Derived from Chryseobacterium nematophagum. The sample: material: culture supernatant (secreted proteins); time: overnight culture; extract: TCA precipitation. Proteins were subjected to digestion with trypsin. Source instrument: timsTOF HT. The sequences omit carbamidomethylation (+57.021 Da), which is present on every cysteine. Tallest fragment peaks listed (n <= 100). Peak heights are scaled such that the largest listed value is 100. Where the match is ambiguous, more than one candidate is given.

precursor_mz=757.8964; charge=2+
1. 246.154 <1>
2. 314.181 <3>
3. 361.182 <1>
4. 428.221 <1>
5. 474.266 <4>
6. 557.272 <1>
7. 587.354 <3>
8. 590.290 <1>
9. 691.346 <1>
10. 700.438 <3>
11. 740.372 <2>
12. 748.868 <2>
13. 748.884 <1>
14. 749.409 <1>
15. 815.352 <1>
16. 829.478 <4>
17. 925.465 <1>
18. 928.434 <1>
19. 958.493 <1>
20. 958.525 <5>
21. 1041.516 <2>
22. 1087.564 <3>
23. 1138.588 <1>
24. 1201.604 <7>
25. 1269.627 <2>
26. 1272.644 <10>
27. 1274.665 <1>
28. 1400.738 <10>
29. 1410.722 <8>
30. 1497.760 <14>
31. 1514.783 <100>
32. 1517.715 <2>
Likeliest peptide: NKANEEELILDAR (99%)
Monoisotopic mass: 1513.7736 Da | Error: +3.0 ppm | Backbone bonds with an ion: 11 of 12 | Order not fixed by the main ion series: A12-R13
Ion assignments: 246.154 = y2; 314.181 = b3; 361.182 = y3; 428.221 = b4; 474.266 = y4; 557.272 = b5; 587.354 = y5; 700.438 = y6; 748.884 = prec-H2O^2+; 815.352 = b7; 829.478 = y7; 928.434 = b8; 958.525 = y8; 1041.516 = b9; 1087.564 = y9; 1201.604 = y10; 1269.627 = b11; 1272.644 = y11; 1400.738 = y12; 1514.783 = prec